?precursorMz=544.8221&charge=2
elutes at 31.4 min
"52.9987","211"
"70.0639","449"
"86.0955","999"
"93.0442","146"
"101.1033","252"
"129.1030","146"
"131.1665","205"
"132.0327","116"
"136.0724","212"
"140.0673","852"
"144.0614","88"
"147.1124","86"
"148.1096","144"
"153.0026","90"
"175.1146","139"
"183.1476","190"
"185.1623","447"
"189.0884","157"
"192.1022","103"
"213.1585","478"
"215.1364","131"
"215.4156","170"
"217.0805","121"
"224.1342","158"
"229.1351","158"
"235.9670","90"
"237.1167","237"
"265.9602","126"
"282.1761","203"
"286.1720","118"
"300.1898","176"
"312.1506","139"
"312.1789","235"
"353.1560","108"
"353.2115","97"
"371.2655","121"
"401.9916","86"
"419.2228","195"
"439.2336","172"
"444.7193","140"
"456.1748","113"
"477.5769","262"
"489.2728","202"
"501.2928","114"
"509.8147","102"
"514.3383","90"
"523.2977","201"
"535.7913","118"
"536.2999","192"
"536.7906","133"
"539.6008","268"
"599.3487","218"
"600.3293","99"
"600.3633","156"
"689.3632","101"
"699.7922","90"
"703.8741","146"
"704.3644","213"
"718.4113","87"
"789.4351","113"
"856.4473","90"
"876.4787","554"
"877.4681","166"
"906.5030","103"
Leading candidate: unknown
Measured neutral mass: 1087.630 Da

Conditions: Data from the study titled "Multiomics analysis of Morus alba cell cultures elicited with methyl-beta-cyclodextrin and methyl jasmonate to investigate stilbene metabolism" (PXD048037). The sample was obtained from Morus alba. Conditions of this sample: material: suspension culture cells; extract: total protein, phenol extraction, tryptic digest. The protease used was trypsin. Fragmentation: CID; instrument: 6550 iFunnel Q-TOF LC/MS.